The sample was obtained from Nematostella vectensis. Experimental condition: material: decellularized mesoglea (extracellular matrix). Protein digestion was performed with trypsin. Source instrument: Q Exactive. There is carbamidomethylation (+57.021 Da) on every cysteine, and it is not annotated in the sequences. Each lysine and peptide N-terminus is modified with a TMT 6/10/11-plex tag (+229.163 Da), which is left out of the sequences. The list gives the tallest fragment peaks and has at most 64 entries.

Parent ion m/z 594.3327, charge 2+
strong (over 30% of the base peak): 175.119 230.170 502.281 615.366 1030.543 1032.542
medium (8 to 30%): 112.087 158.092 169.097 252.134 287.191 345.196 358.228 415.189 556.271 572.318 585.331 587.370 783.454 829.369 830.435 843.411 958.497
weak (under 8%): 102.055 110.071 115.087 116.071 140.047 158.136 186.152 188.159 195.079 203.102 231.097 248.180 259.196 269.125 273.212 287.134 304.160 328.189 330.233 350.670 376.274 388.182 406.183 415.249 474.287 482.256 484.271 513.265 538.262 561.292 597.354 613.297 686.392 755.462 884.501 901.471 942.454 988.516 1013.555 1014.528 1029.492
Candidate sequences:
* GAGSIPATER: firm
Modifications: only the fixed ones
Elemental formula: C47[13C]4H87N14[15N]O17
Calculated mass: 1186.6509 Da
Explained intensity: 58%
Bonds covered: 8 of 9
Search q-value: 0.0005
Source protein: Uncharacterized protein (NEMVEDRAFT_v1g248659, A7T3E2)
Residues: 504-513
Taxon: Nematostella vectensis
Neutral mass: 1186.651 Da
Order not fixed by the main ion series: P6-A7
Explained peaks: 175.119 -> y1 | 304.160 -> y2 | 830.435 -> y8 | 901.471 -> y9 | 287.191 -> b1 | 358.228 -> b2 | 415.249 -> b3 | 502.281 -> b4 | 615.366 -> b5 | 783.454 -> b7 | 884.501 -> b8 | 158.092 -> y1-NH3 | 287.134 -> y2-NH3 | 388.182 -> y3-NH3 | 556.271 -> y5-NH3 | 484.271 -> b4-H2O | 597.354 -> b5-H2O | 259.196 -> a1 | 330.233 -> a2 | 474.287 -> a4 | 587.370 -> a5 | 755.462 -> a7 | 585.331 -> precursor-H2O 2+ | 169.097 -> int(PA) | 203.102 -> int(TE-CO) | 231.097 -> int(TE) | 102.055 -> E immonium | 112.087 -> R-NH3 immonium | 230.170 -> tag ion